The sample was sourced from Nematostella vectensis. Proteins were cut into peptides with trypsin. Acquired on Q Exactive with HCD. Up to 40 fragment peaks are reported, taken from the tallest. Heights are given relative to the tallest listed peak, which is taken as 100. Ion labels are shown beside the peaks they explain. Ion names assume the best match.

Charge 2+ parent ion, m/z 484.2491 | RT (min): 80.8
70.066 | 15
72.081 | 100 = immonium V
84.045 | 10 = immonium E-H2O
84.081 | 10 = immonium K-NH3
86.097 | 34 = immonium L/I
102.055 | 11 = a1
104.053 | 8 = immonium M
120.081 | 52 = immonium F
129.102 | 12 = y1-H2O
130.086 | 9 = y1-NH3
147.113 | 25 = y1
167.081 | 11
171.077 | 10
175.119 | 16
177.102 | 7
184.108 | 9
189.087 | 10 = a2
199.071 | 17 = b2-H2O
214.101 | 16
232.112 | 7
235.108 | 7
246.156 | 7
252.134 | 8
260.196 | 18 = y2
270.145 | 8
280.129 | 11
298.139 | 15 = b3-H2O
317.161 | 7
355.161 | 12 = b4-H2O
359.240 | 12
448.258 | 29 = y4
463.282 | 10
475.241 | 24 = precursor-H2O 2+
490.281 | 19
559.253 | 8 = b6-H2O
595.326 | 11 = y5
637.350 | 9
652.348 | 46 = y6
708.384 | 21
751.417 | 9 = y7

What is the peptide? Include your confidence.
1. ESVGFGMLK	99%

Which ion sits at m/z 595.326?
The peak at m/z 595.326 is y5: the last 5 residues (FGMLK), charge 1+.

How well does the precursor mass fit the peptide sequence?
The theoretical value, m/z 484.2495, yields a relative error of -0.8 ppm.

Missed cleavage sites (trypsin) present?
None present.